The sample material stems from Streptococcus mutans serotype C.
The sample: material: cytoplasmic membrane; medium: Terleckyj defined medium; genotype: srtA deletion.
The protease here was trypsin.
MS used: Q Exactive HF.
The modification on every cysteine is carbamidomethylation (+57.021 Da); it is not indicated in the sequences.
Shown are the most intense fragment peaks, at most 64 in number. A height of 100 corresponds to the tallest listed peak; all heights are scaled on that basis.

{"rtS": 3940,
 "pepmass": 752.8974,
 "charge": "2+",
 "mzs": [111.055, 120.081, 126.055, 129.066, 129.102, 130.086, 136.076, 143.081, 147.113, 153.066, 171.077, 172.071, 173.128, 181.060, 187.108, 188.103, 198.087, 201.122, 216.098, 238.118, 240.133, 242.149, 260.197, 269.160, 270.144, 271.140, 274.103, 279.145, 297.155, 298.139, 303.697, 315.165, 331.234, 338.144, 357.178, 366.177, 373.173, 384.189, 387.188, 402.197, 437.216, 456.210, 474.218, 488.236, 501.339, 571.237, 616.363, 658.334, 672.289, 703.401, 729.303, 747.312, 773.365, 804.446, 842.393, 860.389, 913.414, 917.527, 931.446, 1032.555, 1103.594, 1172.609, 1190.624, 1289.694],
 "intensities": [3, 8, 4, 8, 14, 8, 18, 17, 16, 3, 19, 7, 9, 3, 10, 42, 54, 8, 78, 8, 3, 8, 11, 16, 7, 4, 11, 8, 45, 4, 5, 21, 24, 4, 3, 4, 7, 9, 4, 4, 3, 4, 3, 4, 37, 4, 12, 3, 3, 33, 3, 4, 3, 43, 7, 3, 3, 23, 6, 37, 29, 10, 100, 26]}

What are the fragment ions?
147.113 y1, 260.197 y2, 331.234 y3, 501.339 y5, 616.363 y6, 703.401 y7, 804.446 y8, 917.527 y9, 1032.555 y10, 1103.594 y11, 1190.624 y12, 1289.694 y13, 216.098 b2, 315.165 b3, 402.197 b4, 129.102 y1-H2O, 130.086 y1-NH3, 1172.609 y12-H2O, 198.087 b2-H2O, 297.155 b3-H2O, 298.139 b3-NH3, 384.189 b4-H2O, 456.210 b5-NH3, 571.237 b6-NH3, 188.103 a2, 173.128 internal TV-CO, 187.108 internal VS, 201.122 internal TV, 242.149 internal GIA, 274.103 internal SAD, 357.178 internal DGIA, 373.173 internal VSAD, 387.188 internal SADL

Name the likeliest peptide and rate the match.
NTVSADLTSDGIALK
Confidence: 0.99

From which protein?
Lysozyme (IGS65_004595, A0AAX1K649), residues 476 to 490; it is shared, with other genes numbering 3.

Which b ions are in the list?
b2, b3 and b4.

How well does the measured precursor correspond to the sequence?
Calculated m/z 752.8963 implies an error of +1.5 ppm.

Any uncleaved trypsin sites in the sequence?
No missed sites.